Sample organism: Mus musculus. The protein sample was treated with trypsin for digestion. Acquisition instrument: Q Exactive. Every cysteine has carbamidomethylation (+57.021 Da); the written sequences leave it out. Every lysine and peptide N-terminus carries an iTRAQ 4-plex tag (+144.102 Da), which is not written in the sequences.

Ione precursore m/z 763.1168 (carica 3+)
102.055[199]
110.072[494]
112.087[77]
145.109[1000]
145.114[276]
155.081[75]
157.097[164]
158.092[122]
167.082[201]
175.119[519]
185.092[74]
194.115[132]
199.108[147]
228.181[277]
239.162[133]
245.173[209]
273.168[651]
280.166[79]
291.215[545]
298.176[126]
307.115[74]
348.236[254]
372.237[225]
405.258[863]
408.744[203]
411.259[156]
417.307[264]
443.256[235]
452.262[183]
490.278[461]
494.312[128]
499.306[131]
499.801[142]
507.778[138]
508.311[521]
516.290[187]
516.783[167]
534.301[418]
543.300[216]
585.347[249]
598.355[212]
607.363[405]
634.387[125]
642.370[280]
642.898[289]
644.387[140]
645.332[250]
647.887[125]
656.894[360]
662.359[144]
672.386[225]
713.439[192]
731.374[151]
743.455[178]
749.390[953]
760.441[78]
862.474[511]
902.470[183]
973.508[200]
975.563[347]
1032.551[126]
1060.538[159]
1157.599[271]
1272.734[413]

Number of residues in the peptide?
Residues: 18.

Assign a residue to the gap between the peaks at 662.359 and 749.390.
Gap: 87.031 | Match: serine (S) | Residue mass: 87.032

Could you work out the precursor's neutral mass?
Neutral mass = 3 × (m/z − 1.00728) = 2286.329 Da.

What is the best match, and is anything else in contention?
1. QVGNVTKPTVIISQEGGK [99%]

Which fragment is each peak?
102.055 -> Imm-E; 145.109 -> intact tag; 157.097 -> int. VG; 199.108 -> int. PT; 245.173 -> a1; 273.168 -> b1; 280.166 -> int. PTV-H2O; 291.215 -> y1; 298.176 -> int. PTV; 348.236 -> y2; 372.237 -> b2; 405.258 -> y3; 411.259 -> int. PTVI; 499.306 -> b7-H2O++; 499.801 -> b7-NH3++; 508.311 -> b7++; 516.290 -> y4-H2O; 534.301 -> y4; 543.300 -> b4; 598.355 -> b9-H2O++; 607.363 -> b9++; 642.370 -> b5; 645.332 -> y5-NH3; 647.887 -> b10-H2O++; 656.894 -> b10++; 662.359 -> y5; 713.439 -> b11++; 731.374 -> y6-H2O; 749.390 -> y6; 862.474 -> y7; 975.563 -> y8; 1272.734 -> y11

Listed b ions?
b1, b2, b4, b5, b7, b9, b10 and b11.

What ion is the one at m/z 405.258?
m/z 405.258 is identified as y3, representing the last 3 residues (GGK), charge 1+.